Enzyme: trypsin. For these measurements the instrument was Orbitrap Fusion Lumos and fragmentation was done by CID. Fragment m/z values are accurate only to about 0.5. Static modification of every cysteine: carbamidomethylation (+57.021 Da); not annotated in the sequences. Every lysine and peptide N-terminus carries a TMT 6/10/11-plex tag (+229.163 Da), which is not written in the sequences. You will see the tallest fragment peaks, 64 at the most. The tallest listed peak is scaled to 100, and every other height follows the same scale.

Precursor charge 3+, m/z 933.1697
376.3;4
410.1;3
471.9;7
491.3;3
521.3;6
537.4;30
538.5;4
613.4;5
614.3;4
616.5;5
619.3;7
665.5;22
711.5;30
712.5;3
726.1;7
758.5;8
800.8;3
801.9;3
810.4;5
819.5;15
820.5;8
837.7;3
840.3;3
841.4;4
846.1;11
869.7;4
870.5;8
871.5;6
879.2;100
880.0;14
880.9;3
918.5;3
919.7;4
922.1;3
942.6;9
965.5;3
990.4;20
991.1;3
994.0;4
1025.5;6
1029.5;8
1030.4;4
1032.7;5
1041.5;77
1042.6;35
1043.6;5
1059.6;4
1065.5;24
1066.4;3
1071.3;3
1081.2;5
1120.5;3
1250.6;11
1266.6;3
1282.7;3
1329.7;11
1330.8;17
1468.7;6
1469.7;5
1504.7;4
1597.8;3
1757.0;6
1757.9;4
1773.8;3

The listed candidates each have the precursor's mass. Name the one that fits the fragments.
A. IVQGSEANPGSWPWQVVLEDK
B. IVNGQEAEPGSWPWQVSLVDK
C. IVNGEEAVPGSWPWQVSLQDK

Option C. The b and y ions that match come to 5 for A, 5 for B and 19 for C.

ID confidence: very high, 99%
Labelled peaks: 376.3 -> y(1) | 491.3 -> y(2) | 619.3 -> y(3) | 819.5 -> y(5) | 918.5 -> y(6) | 1329.7 -> y(9) | 665.5 -> y(9)++ | 758.5 -> y(10)++ | 1757.0 -> y(13) | 879.2 -> y(13)++ | 613.4 -> b(4) | 942.6 -> b(7) | 1041.5 -> b(8) | 1282.7 -> b(11) | 1468.7 -> b(12) | 990.4 -> b(16)++ | 1029.5 -> y(7)-NH3 | 1120.5 -> b(9)-H2O | 1081.2 -> b(18)-H2O++ | 820.5 -> y(5) 13C | 1030.4 -> y(7)-NH3 13C | 1042.6 -> b(8) 13C | 1469.7 -> b(12) 13C | 1757.9 -> y(13) 13C